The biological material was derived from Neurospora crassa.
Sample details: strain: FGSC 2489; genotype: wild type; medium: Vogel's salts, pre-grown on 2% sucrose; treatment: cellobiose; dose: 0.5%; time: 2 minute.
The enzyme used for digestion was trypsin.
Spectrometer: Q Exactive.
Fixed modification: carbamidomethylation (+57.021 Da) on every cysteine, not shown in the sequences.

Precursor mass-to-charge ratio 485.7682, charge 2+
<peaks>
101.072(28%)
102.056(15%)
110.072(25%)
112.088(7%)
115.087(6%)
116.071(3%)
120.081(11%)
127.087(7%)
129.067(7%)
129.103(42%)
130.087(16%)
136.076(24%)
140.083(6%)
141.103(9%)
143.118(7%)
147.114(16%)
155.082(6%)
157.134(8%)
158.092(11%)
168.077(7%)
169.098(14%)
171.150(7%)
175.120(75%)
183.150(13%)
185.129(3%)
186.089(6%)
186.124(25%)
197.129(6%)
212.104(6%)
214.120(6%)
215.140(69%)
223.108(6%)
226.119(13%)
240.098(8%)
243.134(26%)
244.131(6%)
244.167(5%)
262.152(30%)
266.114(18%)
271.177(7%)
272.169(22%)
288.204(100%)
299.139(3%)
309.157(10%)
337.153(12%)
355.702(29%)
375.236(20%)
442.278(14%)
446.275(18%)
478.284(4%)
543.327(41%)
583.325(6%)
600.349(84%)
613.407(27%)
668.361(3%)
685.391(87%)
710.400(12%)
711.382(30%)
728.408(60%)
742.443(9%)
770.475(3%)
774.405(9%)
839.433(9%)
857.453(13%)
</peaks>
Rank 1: LEQGPALSR, probability 99%
Modifications: none
Molecular formula: C41H71N13O14
Theoretical neutral mass: 969.5243 Da
Precursor error: -2.6 ppm
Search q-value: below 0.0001
Organism: Neurospora crassa
Residues whose order the peaks leave open: none
Matched peaks: 101.072 (immonium Q), 102.056 (immonium E), 112.088 (immonium R-NH3), 127.087 (internal GP-CO), 141.103 (internal PA-CO), 155.082 (internal GP), 157.134 (internal AL-CO), 158.092 (y1-NH3+), 169.098 (internal PA), 175.120 (y1+), 185.129 (internal AL), 186.089 (internal QG), 215.140 (a2+), 226.119 (internal GPA), 243.134 (b2+), 262.152 (y2+), 272.169 (y5++), 355.702 (y7-H2O++), 375.236 (y3+), 446.275 (y4+), 543.327 (y5+), 583.325 (y6-NH3+), 600.349 (y6+), 710.400 (y7-H2O+), 711.382 (y7-NH3+), 728.408 (y7+), 839.433 (y8-H2O+), 857.453 (y8+)